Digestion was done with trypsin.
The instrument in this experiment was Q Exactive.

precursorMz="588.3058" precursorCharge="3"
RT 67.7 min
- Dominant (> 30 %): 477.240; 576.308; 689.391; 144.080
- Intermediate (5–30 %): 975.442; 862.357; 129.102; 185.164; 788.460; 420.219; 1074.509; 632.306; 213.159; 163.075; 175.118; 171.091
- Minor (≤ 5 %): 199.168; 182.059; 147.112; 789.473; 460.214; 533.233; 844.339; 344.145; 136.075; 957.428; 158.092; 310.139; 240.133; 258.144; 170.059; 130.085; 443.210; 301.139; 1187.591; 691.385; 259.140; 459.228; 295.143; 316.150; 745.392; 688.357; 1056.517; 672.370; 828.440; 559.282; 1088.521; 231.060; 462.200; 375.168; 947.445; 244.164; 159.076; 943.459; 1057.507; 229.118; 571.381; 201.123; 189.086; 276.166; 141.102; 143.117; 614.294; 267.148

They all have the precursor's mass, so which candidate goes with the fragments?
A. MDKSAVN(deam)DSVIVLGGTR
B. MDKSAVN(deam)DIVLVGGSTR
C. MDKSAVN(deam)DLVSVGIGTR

B
The b and y ion matches total 7 for A, 15 for B and 11 for C.

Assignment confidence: 98%
Matched peaks:
y1 175.118
y2 276.166
y4 420.219
y5 477.240
y6 576.308
y7 689.391
y8 788.460
b3 375.168
b4 462.200
b5 533.233
b6 632.306
b8 862.357
b9 975.442
b10 1074.509
b11 1187.591
y1-NH3 158.092
y2-NH3 259.140
y5-H2O 459.228
y5-NH3 460.214
y6-NH3 559.282
y7-NH3 672.370
b6-H2O 614.294
b8-H2O 844.339
b9-H2O 957.428
a9 947.445
int SA 159.076
int IV-CO 185.164
int ST 189.086
int DI-CO 201.123
int IV 213.159
int DI 229.118
int N(deam)D 231.060
int SAV-H2O 240.133
int SAV 258.144
int N(deam)DI 344.145
int VN(deam)DI 443.210